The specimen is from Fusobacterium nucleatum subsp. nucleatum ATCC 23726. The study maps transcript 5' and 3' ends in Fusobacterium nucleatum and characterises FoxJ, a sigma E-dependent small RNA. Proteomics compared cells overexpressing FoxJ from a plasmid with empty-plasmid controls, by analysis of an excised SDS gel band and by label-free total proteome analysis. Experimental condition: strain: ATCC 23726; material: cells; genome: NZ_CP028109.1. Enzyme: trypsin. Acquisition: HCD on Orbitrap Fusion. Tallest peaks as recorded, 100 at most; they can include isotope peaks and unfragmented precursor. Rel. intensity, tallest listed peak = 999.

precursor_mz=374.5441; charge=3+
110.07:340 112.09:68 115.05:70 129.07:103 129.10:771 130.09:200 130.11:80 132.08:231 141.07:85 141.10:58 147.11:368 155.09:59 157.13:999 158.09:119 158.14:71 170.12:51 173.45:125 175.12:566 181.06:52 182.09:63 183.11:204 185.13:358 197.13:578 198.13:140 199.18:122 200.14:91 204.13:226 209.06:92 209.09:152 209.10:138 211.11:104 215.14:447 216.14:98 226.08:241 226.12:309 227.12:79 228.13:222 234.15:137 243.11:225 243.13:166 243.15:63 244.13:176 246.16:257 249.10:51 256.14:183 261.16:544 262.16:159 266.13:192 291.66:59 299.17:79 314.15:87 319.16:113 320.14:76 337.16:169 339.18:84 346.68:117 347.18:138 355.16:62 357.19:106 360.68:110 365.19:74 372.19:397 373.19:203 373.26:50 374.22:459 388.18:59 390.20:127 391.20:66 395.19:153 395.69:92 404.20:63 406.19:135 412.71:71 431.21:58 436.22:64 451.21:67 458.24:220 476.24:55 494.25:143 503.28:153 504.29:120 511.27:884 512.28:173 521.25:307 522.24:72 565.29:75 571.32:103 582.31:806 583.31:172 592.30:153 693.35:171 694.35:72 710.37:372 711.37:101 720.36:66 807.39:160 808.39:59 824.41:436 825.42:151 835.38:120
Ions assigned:
m/z 175.12: y1 +R
m/z 246.16: y2 +A
m/z 511.27: y4 +HQ
m/z 256.14: y4²⁺
m/z 582.31: y5 +A
m/z 291.66: y5²⁺
m/z 710.37: y6 +Q
m/z 824.41: y7 +N
m/z 412.71: y7²⁺
m/z 185.13: b2 +IA
m/z 158.09: y1-NH3
m/z 357.19: y3-NH3
m/z 494.25: y4-NH3
m/z 565.29: y5-NH3
m/z 693.35: y6-NH3
m/z 347.18: y6-NH3²⁺
m/z 807.39: y7-NH3
m/z 404.20: y7-NH3²⁺
m/z 157.13: a2
m/z 299.17: internal ALN
m/z 314.15: internal NQA
m/z 337.16: internal QAH
m/z 451.21: internal NQAH
m/z 110.07: H immonium
m/z 112.09: R-NH3 immonium
m/z 158.14: a2 M+1
m/z 512.28: y4 M+1
m/z 583.31: y5 M+1
m/z 694.35: y6-NH3 M+1
m/z 711.37: y6 M+1
m/z 808.39: y7-NH3 M+1
m/z 825.42: y7 M+1
Top hit: IALNQAHQAR
Estimated confidence: 99%
Elemental formula: C47H80N18O14; Monoisotopic mass: 1120.6101 Da; Precursor error: +0.3 ppm; Matched intensity: 40%; Cleavages seen: 7 of 9; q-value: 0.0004; Protein's organism: Fusobacterium nucleatum; Neutral mass: 1120.610 Da; Residues whose order the peaks leave open: I1-A2, H7-Q8